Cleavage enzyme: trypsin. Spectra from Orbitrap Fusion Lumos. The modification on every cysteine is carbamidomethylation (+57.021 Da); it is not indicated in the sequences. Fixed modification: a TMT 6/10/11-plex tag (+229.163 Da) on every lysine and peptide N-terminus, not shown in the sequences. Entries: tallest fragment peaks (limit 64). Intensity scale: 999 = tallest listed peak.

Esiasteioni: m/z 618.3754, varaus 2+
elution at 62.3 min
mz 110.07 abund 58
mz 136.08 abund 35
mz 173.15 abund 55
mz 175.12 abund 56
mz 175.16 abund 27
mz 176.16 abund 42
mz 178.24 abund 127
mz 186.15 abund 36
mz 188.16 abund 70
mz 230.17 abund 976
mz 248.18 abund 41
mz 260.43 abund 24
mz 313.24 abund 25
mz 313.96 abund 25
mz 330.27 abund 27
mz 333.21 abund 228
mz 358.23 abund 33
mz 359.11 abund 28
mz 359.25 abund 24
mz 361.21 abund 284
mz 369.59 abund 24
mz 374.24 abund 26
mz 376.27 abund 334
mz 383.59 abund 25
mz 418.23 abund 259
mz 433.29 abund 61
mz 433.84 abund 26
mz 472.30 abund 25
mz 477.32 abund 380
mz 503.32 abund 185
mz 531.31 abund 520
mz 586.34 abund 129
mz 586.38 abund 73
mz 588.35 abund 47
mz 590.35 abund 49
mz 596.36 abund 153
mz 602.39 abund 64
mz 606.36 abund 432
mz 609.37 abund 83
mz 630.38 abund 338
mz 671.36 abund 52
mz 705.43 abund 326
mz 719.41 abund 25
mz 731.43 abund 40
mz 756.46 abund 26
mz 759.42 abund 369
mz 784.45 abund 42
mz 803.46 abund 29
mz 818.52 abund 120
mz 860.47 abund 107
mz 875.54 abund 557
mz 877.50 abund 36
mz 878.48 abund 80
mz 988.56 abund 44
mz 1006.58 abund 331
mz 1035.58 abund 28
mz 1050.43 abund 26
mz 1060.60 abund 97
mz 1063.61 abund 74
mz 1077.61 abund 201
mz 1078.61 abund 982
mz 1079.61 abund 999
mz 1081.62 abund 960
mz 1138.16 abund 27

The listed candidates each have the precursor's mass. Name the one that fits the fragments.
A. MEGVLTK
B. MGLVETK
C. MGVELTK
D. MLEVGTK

Answer: B (MGLVETK). Ion types: b and y; matched: 6 for A, 12 for B, 8 for C and 6 for D.

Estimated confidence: secure
Ions assigned:
230.17,cleaved tag
875.54,y6+
531.31,b3+
606.36,y3+
477.32,y2+
759.42,b5+
630.38,b4+
376.27,y1+
705.43,y4+
361.21,b1+
418.23,b2+
333.21,a1+
503.32,a3+
818.52,y5+
860.47,b6+
609.37,parent-H2O++
602.39,a4+
588.35,y3-H2O+
731.43,a5+
359.25,y1-NH3+